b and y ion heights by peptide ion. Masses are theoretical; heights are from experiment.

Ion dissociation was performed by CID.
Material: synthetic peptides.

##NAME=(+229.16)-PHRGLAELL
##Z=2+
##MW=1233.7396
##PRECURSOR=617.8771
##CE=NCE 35
- 245.19(2) = y2
- 339.21(3) = b4^2+
- 395.75(6) = b5^2+
- 431.27(12) = b6^2+
- 454.77(49) = y8^2+
- 464.28(4) = b2
- 495.79(100) = b7^2+
- 552.33(79) = b8^2+
- 771.47(3) = y7
- 790.49(1) = b5
- 861.53(3) = b6
- 908.53(70) = y8
- 990.57(6) = b7

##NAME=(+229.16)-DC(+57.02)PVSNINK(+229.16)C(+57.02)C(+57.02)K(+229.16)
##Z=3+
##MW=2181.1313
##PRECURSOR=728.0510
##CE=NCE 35
- 345.20(10) = b1
- 376.28(8) = y1
- 505.23(12) = b2
- 527.30(6) = y4^2+
- 536.31(5) = y2
- 584.32(14) = y5^2+
- 602.28(3) = b3
- 640.86(12) = y6^2+
- 696.34(100) = y3
- 697.89(31) = y7^2+
- 701.35(11) = b4
- 741.40(8) = y8^2+
- 743.91(6) = b9^2+
- 788.38(5) = b5
- 790.94(2) = y9^2+
- 823.92(5) = b10^2+
- 839.46(29) = y10^2+
- 902.42(6) = b6
- 903.94(6) = b11^2+
- 919.48(35) = y11^2+
- 1015.51(14) = b7
- 1053.59(1) = y4
- 1129.55(3) = b8
- 1167.64(5) = y5
- 1280.72(4) = y6

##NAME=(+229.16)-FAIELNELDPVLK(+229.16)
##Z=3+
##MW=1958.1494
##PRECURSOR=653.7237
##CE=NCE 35
- 245.18(1) = y2^2+
- 343.24(100) = y4^2+
- 376.28(91) = y1
- 377.24(12) = b1
- 400.76(21) = y5^2+
- 448.28(5) = b2
- 457.30(6) = y6^2+
- 489.36(74) = y2
- 521.82(3) = y7^2+
- 561.36(20) = b3
- 578.84(4) = y8^2+
- 588.43(19) = y3
- 635.38(63) = y9^2+
- 685.48(100) = y4
- 690.40(12) = b4
- 699.91(2) = y10^2+
- 756.45(2) = y11^2+
- 800.51(45) = y5
- 803.49(18) = b5
- 913.59(9) = y6
- 917.53(11) = b6
- 1046.57(12) = b7
- 1159.66(11) = b8
- 1274.68(50) = b9

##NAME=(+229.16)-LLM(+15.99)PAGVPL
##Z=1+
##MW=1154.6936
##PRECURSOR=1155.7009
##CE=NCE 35
- 456.34(3) = b2
- 603.37(11) = b3
- 771.46(3) = b5
- 828.49(9) = b6
- 927.55(100) = b7
- 1024.61(4) = b8

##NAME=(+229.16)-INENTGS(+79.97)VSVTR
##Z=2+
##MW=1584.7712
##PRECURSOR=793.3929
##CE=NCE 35
- 276.17(6) = y2
- 343.25(18) = b1
- 375.24(10) = y3
- 443.71(2) = y8^2+
- 457.30(11) = b2
- 462.27(44) = y4
- 561.34(67) = y5
- 565.25(2) = y10^2+
- 586.34(31) = b3
- 622.27(6) = y11^2+
- 700.38(61) = b4
- 728.33(17) = y6
- 785.36(100) = y7
- 801.43(8) = b5
- 858.45(10) = b6
- 886.40(11) = y8
- 1000.45(13) = y9
- 1025.45(3) = b7
- 1129.49(4) = y10
- 1211.55(11) = b9
- 1243.53(11) = y11
- 1310.62(4) = b10
- 1411.67(10) = b11

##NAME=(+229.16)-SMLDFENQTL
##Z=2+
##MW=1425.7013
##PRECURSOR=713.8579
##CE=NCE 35
- 233.15(25) = y2
- 448.24(12) = b2
- 475.25(25) = y4
- 561.33(37) = b3
- 604.29(25) = y5
- 676.35(50) = b4
- 751.36(25) = y6
- 823.42(50) = b5
- 866.39(25) = y7
- 952.46(87) = b6
- 1066.51(37) = b7
- 1194.57(100) = b8

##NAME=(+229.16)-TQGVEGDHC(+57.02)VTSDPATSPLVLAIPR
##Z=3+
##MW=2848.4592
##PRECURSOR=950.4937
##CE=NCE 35
- 385.26(2) = y3
- 456.29(2) = y4
- 527.26(6) = b8^2+
- 569.38(6) = y5
- 607.28(17) = b9^2+
- 615.37(2) = b4
- 617.88(2) = y12^2+
- 656.81(17) = b10^2+
- 668.45(1) = y6
- 707.34(6) = b11^2+
- 744.41(4) = b5
- 750.85(4) = b12^2+
- 801.43(2) = b6
- 808.36(100) = b13^2+
- 818.97(2) = y16^2+
- 856.89(2) = b14^2+
- 878.58(13) = y8
- 892.41(6) = b15^2+
- 898.98(2) = y17^2+
- 916.46(11) = b7
- 965.61(6) = y9
- 967.51(5) = y18^2+
- 986.45(3) = b17^2+
- 1034.98(1) = b18^2+
- 1053.52(6) = b8
- 1066.66(5) = y10
- 1091.52(3) = b19^2+
- 1137.70(3) = y11
- 1141.05(3) = b20^2+
- 1167.59(2) = y22^2+
- 1196.10(1) = y23^2+
- 1197.59(3) = b21^2+
- 1233.11(8) = b22^2+
- 1234.75(44) = y12
- 1289.65(8) = b23^2+
- 1338.18(4) = b24^2+
- 1349.78(7) = y13
- 1436.81(3) = y14
- 1537.86(5) = y15
- 1615.72(3) = b13
- 1636.93(2) = y16

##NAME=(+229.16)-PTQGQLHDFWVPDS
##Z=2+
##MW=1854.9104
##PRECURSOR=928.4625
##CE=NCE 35
- 318.13(3) = y3
- 417.20(1) = y4
- 496.28(2) = b7^2+
- 553.79(11) = b8^2+
- 613.35(4) = b4
- 627.33(15) = b9^2+
- 720.37(47) = b10^2+
- 741.41(2) = b5
- 769.90(100) = b11^2+
- 818.43(2) = b12^2+
- 854.49(5) = b6
- 875.94(7) = b13^2+
- 991.55(3) = b7
- 1106.58(4) = b8
- 1253.65(3) = b9
- 1439.73(3) = b10
- 1538.80(7) = b11

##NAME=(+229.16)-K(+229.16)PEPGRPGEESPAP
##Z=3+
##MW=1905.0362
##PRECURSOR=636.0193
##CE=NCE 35
- 284.16(2) = y3
- 294.22(7) = b1^2+
- 342.74(2) = b2^2+
- 407.27(17) = b3^2+
- 455.79(2) = b4^2+
- 470.23(3) = y9^2+
- 498.74(1) = y10^2+
- 500.24(1) = y5
- 547.27(2) = y11^2+
- 562.35(11) = b6^2+
- 587.43(11) = b1
- 610.88(3) = b7^2+
- 611.79(5) = y12^2+
- 660.31(1) = y13^2+
- 703.91(4) = b9^2+
- 768.43(13) = b10^2+
- 783.35(2) = y8
- 811.95(26) = b11^2+
- 813.52(8) = b3
- 860.48(4) = b12^2+
- 895.99(100) = b13^2+
- 996.47(1) = y10
- 1093.53(6) = y11
- 1319.62(4) = y13

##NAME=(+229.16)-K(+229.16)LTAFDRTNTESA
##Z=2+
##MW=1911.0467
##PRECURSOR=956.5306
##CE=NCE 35
- 556.25(3) = y10^2+
- 567.85(11) = b6^2+
- 587.43(32) = b1
- 645.90(9) = b7^2+
- 663.32(14) = y12^2+
- 696.42(7) = b8^2+
- 700.51(16) = b2
- 753.45(19) = b9^2+
- 778.37(93) = y7
- 801.56(12) = b3
- 803.97(14) = b10^2+
- 868.49(79) = b11^2+
- 872.60(13) = b4
- 893.40(21) = y8
- 912.01(100) = b12^2+
- 1019.67(7) = b5
- 1040.46(9) = y9
- 1111.50(11) = y10
- 1134.69(94) = b6
- 1212.55(18) = y11
- 1325.63(28) = y12
- 1735.97(2) = b11

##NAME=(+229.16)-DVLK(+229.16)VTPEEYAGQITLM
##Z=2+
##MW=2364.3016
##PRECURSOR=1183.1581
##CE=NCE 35
- 345.20(2) = b1
- 557.35(4) = b3
- 670.91(4) = b8^2+
- 735.43(7) = b9^2+
- 816.97(8) = b10^2+
- 852.48(14) = b11^2+
- 881.00(9) = b12^2+
- 896.45(1) = y8
- 904.99(3) = y14^2+
- 914.61(9) = b4
- 945.02(100) = b13^2+
- 1001.57(66) = b14^2+
- 1013.68(17) = b5
- 1052.09(38) = b15^2+
- 1108.63(7) = b16^2+
- 1114.72(22) = b6
- 1154.54(7) = y10
- 1251.59(6) = y11
- 1340.82(4) = b8
- 1352.64(3) = y12
- 1469.86(6) = b9
- 1632.92(6) = b10
- 1703.96(5) = b11
- 1760.98(3) = b12
- 1889.04(2) = b13

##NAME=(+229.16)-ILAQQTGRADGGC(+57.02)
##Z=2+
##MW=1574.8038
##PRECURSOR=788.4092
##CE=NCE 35
- 343.25(11) = b1
- 456.34(9) = b2
- 527.38(9) = b3
- 549.34(7) = b8^2+
- 584.85(4) = b9^2+
- 635.26(2) = y6
- 642.37(100) = b10^2+
- 655.43(7) = b4
- 670.88(3) = b11^2+
- 692.28(4) = y7
- 699.39(10) = b12^2+
- 884.54(4) = b6
- 921.38(3) = y9
- 941.56(4) = b7
- 1049.44(3) = y10
- 1120.48(9) = y11
- 1233.56(14) = y12

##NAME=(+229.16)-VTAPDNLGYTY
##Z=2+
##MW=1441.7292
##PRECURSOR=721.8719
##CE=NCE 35
- 283.13(50) = y2
- 329.24(4) = b1
- 430.29(8) = b2
- 446.19(8) = y3
- 501.32(27) = b3
- 503.21(8) = y4
- 598.38(15) = b4
- 616.30(8) = y5
- 827.45(12) = b6
- 940.53(42) = b7
- 942.42(23) = y8
- 997.55(35) = b8
- 1013.46(4) = y9
- 1114.51(4) = y10
- 1160.61(100) = b9

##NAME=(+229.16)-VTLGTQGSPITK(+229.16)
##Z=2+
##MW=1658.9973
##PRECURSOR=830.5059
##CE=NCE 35
- 329.24(31) = b1
- 376.28(24) = y1
- 430.29(30) = b2
- 477.32(42) = y2
- 530.81(1) = y8^2+
- 543.37(32) = b3
- 590.41(4) = y3
- 600.39(26) = b4
- 666.39(1) = y11^2+
- 687.46(100) = y4
- 701.44(25) = b5
- 774.49(20) = y5
- 829.50(3) = b6
- 831.51(18) = y6
- 886.52(20) = b7
- 959.57(18) = y7
- 973.55(55) = b8
- 1060.62(20) = y8
- 1070.60(1) = b9
- 1117.64(62) = y9
- 1183.69(18) = b10
- 1230.73(22) = y10
- 1284.74(13) = b11
- 1331.77(47) = y11